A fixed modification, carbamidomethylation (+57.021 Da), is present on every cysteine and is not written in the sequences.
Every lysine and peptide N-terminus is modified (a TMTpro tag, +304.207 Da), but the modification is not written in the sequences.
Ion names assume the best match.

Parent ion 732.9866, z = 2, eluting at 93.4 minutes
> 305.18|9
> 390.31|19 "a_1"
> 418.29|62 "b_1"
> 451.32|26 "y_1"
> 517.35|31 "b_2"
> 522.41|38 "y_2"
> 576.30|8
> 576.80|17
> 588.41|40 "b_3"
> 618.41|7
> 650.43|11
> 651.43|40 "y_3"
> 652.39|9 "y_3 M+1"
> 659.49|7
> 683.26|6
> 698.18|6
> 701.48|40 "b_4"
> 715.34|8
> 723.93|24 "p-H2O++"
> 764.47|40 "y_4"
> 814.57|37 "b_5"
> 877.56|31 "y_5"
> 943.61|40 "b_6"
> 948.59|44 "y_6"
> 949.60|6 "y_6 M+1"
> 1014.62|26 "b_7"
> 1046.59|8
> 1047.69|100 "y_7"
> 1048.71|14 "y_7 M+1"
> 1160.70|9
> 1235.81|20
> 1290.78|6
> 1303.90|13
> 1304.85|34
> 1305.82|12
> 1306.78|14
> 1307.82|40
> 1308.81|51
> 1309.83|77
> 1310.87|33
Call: IVALLEAK
Assignment confidence: secure, 99%
Lower-ranked matches: none in contention
PTMs: only the fixed ones
Molecular formula: C56[13C]14H123N11[15N]4O17
Theoretical neutral mass: 1463.9572 Da
Matched intensity: 63%
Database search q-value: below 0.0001
Residues whose order the peaks leave open: none

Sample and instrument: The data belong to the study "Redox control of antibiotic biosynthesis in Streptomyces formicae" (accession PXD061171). Organism(s): Streptomyces formicae. Recorded for this sample: material: whole-cell biomass; medium: SFM agar; time: 5 days growth. Proteins were subjected to digestion with trypsin. Instrument used: Orbitrap Eclipse. Fragmentation used: CID. Fragments were measured at unit resolution, so match them within 0.5 m/z.